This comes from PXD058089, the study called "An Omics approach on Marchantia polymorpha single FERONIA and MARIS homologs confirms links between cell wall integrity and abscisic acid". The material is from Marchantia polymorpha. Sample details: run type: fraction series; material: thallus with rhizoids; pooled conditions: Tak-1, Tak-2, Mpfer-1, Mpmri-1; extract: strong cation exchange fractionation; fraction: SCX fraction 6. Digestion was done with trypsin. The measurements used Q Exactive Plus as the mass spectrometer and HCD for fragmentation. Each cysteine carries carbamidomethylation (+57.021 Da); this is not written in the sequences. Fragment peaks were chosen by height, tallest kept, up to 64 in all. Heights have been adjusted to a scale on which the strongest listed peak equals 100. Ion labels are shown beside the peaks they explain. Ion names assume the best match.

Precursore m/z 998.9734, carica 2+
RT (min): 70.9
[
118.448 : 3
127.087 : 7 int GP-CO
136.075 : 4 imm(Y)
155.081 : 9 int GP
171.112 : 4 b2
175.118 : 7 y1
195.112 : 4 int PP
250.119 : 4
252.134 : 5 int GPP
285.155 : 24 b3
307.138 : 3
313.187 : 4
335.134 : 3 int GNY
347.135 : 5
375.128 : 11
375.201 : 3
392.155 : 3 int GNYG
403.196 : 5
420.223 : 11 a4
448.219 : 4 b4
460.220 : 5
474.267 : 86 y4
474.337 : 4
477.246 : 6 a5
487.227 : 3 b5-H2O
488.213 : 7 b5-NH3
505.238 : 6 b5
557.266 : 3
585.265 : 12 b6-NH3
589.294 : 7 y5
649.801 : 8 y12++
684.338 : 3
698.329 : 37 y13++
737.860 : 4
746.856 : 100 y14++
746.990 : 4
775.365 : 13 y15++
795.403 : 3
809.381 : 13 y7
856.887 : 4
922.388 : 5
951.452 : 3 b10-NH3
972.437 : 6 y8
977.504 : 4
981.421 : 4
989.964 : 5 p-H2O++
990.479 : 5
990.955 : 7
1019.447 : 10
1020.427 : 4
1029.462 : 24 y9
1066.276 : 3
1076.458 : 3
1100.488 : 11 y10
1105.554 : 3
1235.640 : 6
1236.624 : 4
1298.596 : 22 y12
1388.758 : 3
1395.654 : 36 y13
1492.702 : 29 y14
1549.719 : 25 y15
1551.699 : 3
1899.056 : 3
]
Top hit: LGNYGPPPTAGYGYDPTTR
Posterior probability: 99%
Explained intensity: 80%
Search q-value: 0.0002
Precursor neutral mass: 1995.932 Da
Stretches of unproven order: L1-G2, P8-T9, G13-Y14, P16-T18